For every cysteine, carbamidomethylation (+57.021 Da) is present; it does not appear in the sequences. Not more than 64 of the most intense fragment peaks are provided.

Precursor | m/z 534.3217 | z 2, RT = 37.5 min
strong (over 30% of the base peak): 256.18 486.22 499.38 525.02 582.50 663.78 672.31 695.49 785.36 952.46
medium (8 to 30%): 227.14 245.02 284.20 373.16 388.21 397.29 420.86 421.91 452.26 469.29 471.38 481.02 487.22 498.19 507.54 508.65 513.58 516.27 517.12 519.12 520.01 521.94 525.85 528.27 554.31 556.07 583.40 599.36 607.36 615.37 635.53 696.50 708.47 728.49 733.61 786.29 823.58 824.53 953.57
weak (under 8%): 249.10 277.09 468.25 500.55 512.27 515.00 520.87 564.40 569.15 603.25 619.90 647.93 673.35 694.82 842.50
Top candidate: LILEIIQEP (prob. 0.99)
Calculated mass: 1066.6274 Da
Precursor mass error: +1.3 ppm
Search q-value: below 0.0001
Stretches of unproven order: none
Assigned peaks: 245.02 [y2]; 373.16 [y3]; 486.22 [y4]; 599.36 [y5]; 728.49 [y6]; 227.14 [b2]; 469.29 [b4]; 582.50 [b5]; 695.49 [b6]; 823.58 [b7]; 952.46 [b8]; 468.25 [y4-H2O]; 564.40 [b5-H2O]; 525.02 [precursor-H2O 2+]; 487.22 [y4 M+1]; 583.40 [b5 M+1]; 696.50 [b6 M+1]; 824.53 [b7 M+1]; 953.57 [b8 M+1]

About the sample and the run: The sample was obtained from Eubacterium limosum. Sample details: strain: ATCC 8486; genome: CP019962.1; material: cells; treatment: gamma-butyrobetaine as growth substrate; dose: 50 mM; medium: defined anaerobic low salt medium. Enzyme used for proteolysis: trypsin. The experiment used Orbitrap Fusion as its mass spectrometer. Fragment m/z values are accurate only to about 0.5.